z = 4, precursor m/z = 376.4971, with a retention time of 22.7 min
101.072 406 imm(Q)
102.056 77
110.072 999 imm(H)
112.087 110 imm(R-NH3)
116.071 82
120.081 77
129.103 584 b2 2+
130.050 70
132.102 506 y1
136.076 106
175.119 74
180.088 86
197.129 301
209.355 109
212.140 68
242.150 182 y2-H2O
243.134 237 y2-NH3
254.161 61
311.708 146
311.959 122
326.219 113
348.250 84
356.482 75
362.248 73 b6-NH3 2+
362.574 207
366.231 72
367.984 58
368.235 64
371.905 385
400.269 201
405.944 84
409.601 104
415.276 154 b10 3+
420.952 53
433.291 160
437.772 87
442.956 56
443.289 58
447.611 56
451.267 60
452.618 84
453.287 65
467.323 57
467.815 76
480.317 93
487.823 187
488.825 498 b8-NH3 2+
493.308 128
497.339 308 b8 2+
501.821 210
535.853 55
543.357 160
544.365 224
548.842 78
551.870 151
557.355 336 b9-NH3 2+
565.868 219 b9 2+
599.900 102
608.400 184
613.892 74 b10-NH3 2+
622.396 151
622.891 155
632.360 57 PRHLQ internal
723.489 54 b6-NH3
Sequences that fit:
1. KKTRIIPRHLQL [90%]
Calculated monoisotopic mass: 1501.9569 Da | Precursor mass error: +1.6 ppm | Explained intensity: 47% | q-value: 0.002 | Measured neutral mass: 1501.959 Da | Residues the ladder does not order: T3-R8

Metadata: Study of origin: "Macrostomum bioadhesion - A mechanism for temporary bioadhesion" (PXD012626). Source organism: Macrostomum lignano. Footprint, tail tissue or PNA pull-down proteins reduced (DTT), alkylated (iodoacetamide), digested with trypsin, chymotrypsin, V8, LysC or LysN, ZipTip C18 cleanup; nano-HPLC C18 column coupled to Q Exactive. The protease used was Lys-N. Recorded with HCD fragmentation (instrument: Q Exactive).